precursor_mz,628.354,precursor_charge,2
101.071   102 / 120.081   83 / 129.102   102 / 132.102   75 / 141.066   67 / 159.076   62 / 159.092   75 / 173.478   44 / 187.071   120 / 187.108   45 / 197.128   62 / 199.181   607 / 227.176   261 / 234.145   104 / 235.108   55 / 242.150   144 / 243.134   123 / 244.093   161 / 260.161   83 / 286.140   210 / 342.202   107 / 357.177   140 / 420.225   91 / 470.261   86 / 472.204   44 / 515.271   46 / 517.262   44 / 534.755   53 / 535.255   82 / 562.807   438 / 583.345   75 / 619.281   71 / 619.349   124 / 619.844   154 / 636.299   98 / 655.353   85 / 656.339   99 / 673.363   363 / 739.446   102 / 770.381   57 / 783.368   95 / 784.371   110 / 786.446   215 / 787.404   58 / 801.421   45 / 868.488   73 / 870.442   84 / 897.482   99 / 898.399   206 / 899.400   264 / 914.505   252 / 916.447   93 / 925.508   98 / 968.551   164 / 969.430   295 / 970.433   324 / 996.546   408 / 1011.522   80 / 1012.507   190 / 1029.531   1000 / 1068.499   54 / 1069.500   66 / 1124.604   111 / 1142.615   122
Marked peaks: 101.071 [imm(Q)] | 132.102 [y(1)] | 159.076 [int. EG-CO] | 187.071 [int. EG] | 199.181 [a(2)] | 227.176 [b(2)] | 242.150 [y(2)-H2O] | 243.134 [y(2)-NH3] | 244.093 [int. DQ] | 260.161 [y(2)] | 342.202 [b(3)] | 357.177 [int. LDQ] | 470.261 [b(4)] | 515.271 [y(9)++] | 517.262 [y(5)] | 562.807 [b(10)++] | 583.345 [b(5)] | 619.349 [parent-H2O++] | 619.844 [parent-NH3++] | 655.353 [y(6)-H2O] | 656.339 [y(6)-NH3] | 673.363 [y(6)] | 739.446 [b(6)] | 786.446 [y(7)] | 868.488 [b(7)] | 897.482 [y(8)-NH3] | 914.505 [y(8)] | 925.508 [b(8)] | 968.551 [a(9)] | 996.546 [b(9)] | 1011.522 [y(9)-H2O] | 1012.507 [y(9)-NH3] | 1029.531 [y(9)] | 1124.604 [b(10)] | 1142.615 [y(10)]
Suggested sequence: LLDQIREGAQL
Match probability: 0.99
Elemental formula: C54H94N16O18; Theoretical neutral mass: 1254.6932 Da; Backbone bonds with an ion: 10 of 10; Source protein: Actin nucleation-promoting factor WASL (WASL, O00401); Organism: Homo sapiens; Precursor neutral mass: 1254.693 Da; Residues the ladder does not order: none

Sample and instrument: The material is from Homo sapiens. Sample details: run type: fraction series; strain: SK-N-MC expressing HLA-A*02:01; material: cells; health: Ewing sarcoma; treatment: interferon gamma; dose: 100 IU/mL; time: 24 h; extract: HLA class I peptides (bb7.2 immunoprecipitation); fraction: 10. Prep note: protease digestion skipped. Acquisition: HCD on Orbitrap Fusion.